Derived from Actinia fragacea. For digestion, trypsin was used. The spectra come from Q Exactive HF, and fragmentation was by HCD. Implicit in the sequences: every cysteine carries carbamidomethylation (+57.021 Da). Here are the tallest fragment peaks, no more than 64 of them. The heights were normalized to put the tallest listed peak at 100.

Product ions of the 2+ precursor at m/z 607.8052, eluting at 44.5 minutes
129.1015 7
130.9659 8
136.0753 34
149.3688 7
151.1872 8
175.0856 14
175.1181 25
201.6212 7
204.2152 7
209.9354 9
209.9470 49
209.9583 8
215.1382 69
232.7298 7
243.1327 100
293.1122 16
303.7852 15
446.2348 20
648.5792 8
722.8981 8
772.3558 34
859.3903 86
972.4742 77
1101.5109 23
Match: IEISYYGVN[Deamidated]R (confidence 0.95)
Modifications: deamidation on N9; Elemental formula: C55H83N13O18; Calculated monoisotopic mass: 1213.5979 Da; Mass error: -1.7 ppm; Bonds covered: 6 of 9; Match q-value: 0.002
Matched peaks:
129.1015 7 ?
130.9659 8 ?
136.0753 34 immonium Y
149.3688 7 ?
151.1872 8 ?
175.0856 14 ?
175.1181 25 y1
201.6212 7 ?
204.2152 7 ?
209.9354 9 ?
209.9470 49 ?
209.9583 8 ?
215.1382 69 a2
232.7298 7 ?
243.1327 100 b2
293.1122 16 ?
303.7852 15 ?
446.2348 20 y4
648.5792 8 ?
722.8981 8 ?
772.3558 34 y6
859.3903 86 y7
972.4742 77 y8
1101.5109 23 y9